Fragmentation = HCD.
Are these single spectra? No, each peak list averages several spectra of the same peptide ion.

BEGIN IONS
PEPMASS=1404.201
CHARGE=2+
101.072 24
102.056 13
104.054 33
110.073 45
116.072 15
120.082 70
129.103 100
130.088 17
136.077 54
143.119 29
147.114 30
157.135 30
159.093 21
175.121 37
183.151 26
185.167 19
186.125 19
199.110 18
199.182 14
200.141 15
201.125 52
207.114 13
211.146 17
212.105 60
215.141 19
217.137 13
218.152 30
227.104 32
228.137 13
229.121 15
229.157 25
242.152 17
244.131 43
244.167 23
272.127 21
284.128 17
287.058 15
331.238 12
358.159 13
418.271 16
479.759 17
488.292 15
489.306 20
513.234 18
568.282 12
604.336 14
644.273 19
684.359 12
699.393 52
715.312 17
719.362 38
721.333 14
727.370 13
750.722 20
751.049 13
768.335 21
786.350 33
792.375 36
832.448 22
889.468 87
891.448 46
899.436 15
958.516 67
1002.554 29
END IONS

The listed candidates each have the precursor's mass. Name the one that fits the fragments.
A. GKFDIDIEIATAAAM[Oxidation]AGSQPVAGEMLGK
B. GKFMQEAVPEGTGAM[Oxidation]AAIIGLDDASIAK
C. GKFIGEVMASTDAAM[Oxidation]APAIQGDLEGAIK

Answer: B

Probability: 0.99
Matched peaks: y1 +K at 147.114; y2 +A at 218.152; y3 +I at 331.238; y4 +S at 418.271; y5 +A at 489.306; y6 +D at 604.336; y7 +D at 719.362; y8 +L at 832.448; y9 +G at 889.468; y10 +I at 1002.554; b2 +GK at 186.125; b6 at 721.333; b7 +A at 792.375; b8 +V at 891.448; y1-H2O at 129.103; y1-NH3 at 130.088; y2-H2O at 200.141; y2-NH3 at 201.125; internal-PEG at 284.128; internal-PEGTGA at 513.234; immonium Q at 101.072; immonium E at 102.056; immonium M at 104.054; immonium F at 120.082